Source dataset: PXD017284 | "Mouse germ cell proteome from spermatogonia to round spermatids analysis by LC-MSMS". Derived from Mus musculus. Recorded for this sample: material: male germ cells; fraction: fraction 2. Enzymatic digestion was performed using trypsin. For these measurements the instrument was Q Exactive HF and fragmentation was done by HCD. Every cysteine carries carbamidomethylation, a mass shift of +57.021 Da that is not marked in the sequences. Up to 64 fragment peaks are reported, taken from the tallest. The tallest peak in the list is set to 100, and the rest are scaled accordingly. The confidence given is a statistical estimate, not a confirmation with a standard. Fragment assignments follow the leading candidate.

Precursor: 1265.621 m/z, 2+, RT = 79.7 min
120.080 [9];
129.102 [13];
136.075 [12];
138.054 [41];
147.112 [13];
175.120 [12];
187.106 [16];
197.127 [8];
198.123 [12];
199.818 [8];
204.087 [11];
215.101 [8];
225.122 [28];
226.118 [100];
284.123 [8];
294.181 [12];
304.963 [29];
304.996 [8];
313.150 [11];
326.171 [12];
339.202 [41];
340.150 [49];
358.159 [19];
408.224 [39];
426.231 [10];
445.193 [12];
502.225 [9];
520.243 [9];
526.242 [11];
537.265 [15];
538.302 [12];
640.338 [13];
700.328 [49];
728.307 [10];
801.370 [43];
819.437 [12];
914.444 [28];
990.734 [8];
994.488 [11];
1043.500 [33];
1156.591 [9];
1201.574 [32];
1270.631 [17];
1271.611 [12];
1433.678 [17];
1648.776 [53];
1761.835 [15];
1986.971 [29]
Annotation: imm F = 120.080, y1-H2O = 129.102, imm Y = 136.075, y1 = 147.112, internal VS = 187.106, internal PQ-CO = 198.123, internal DV = 215.101, b2-H2O = 225.122, internal PQ = 226.118, y2 = 294.181, internal SPQ = 313.150, internal PQL = 339.202, b3-H2O = 340.150, b3 = 358.159, y3 = 408.224, internal SPQL = 426.231, y4-NH3 = 520.243, b5-H2O = 526.242, y4 = 537.265, y5 = 700.328, y6 = 801.370, y7 = 914.444, y8 = 1043.500, y9 = 1156.591, y10 = 1270.631, y11 = 1433.678, y13 = 1648.776, y14 = 1761.835, y16 = 1986.971
Peptide candidates:
1) ELDVSPQLSQYNLELTYENFK (almost certain, 99%)
Modifications: none; Theoretical neutral mass: 2529.2275 Da; Bond coverage: 15 of 20; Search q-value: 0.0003; From protein: tRNA (guanine(37)-N(1))-methyltransferase (Trmt5, Q9D0C4); Residues: 154-174; Organism: Mus musculus; Precursor neutral mass: 2529.227 Da; Stretches of unproven order: E1-D3, V4-S5, P6-Q7, S9-Q10